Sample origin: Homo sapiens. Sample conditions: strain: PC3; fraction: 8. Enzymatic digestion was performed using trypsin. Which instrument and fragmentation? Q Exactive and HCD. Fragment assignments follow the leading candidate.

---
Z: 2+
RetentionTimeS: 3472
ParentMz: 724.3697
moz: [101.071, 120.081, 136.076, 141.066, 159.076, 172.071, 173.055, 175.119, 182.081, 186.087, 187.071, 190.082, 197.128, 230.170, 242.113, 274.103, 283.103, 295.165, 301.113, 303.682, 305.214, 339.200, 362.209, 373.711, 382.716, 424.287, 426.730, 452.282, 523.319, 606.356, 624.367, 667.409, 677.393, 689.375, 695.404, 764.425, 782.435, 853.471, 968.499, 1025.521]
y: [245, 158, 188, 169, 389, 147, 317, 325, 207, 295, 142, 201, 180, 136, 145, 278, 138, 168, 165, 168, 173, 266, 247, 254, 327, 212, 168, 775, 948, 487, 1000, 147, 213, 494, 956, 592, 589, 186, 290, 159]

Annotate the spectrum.
101.071 is immonium Q; 120.081 is immonium F; 136.076 is immonium Y; 141.066 is int(AS-H2O); 159.076 is int(AS); 173.055 is int(DG); 182.081 is y1; 186.087 is int(GQ); 187.071 is int(AD); 274.103 is int(SAD); 295.165 is y2; 301.113 is int(DGQ); 305.214 is intact tag; 424.287 is a1; 452.282 is b1; 523.319 is b2; 606.356 is b3-H2O; 624.367 is b3; 667.409 is a4; 677.393 is b4-H2O; 695.404 is b4; 764.425 is b5-H2O; 782.435 is b5; 853.471 is b6; 968.499 is b7; 1025.521 is b8

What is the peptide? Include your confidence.
(+304.21)-FATASADGQIY
Probability: 99%

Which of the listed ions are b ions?
b1, b2, b3, b4, b5, b6, b7 and b8.